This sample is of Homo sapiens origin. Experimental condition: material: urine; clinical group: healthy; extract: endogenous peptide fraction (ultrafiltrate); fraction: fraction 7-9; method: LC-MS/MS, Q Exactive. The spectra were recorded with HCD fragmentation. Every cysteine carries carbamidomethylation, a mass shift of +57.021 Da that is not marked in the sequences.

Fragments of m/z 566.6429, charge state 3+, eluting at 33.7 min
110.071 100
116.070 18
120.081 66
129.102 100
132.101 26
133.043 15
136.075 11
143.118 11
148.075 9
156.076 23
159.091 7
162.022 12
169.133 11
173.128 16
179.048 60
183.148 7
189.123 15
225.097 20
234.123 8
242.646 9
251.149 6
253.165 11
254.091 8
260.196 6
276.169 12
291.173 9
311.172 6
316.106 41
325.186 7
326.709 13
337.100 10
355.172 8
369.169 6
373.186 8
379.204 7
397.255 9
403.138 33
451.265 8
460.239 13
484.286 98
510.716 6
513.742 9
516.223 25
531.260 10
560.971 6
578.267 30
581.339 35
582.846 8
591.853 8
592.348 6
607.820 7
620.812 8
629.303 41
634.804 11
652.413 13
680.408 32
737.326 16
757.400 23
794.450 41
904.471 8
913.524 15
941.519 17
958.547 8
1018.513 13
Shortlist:
1. LRVDPVNFKLLSHC 0.99
Mods: only the fixed ones
Elemental formula: C76H124N22O20S
Calculated mass: 1696.9083 Da
Mass error: -0.8 ppm
Matched intensity: 62%
Bonds covered: 10 of 13
Order taken from the database: L1-D4
Identified fragments: 110.071 imm. H, 120.081 imm. F, 133.043 imm. C(cam), 179.048 y1, 225.097 SH internal, 242.646 b4(2+), 253.165 b2-NH3, 276.169 FK internal, 291.173 b5(2+), 311.172 PVN internal, 316.106 y2, 379.204 y6(2+), 403.138 y3, 451.265 LLSH internal, 484.286 b4, 516.223 y4, 560.971 p-NH3(3+), 581.339 b5, 582.846 b10-H2O(2+), 591.853 b10(2+), 607.820 y10(2+), 629.303 y5, 652.413 a6, 680.408 b6, 757.400 y6, 794.450 b7, 904.471 y7, 913.524 a8, 941.519 b8, 1018.513 y8